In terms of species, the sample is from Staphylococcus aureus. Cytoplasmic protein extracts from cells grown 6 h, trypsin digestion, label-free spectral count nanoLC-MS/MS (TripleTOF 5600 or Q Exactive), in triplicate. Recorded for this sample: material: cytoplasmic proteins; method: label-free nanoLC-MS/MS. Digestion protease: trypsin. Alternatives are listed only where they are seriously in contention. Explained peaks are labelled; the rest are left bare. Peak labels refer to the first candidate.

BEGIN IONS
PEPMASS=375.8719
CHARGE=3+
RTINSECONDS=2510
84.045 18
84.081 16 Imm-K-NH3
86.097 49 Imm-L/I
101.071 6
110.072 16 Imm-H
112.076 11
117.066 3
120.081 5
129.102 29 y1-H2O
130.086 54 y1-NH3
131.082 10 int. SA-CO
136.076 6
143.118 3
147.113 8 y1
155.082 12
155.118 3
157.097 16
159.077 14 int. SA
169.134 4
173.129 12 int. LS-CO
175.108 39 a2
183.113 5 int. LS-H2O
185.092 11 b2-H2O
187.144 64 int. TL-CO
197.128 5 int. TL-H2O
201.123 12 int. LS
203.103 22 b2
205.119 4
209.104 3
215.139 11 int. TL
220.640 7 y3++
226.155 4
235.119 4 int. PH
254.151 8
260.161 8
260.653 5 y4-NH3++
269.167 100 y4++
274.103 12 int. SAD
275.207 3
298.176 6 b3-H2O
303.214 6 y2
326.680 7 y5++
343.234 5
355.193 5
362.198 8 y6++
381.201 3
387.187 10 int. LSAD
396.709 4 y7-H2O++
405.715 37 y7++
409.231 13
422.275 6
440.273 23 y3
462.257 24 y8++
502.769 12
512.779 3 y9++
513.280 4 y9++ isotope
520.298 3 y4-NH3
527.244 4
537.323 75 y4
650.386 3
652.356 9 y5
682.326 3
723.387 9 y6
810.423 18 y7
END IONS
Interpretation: TTLSADPHRK
Confidence: 0.99
Mods: none; Chemical formula: C47H80N16O16; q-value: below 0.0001; Precursor neutral mass: 1124.594 Da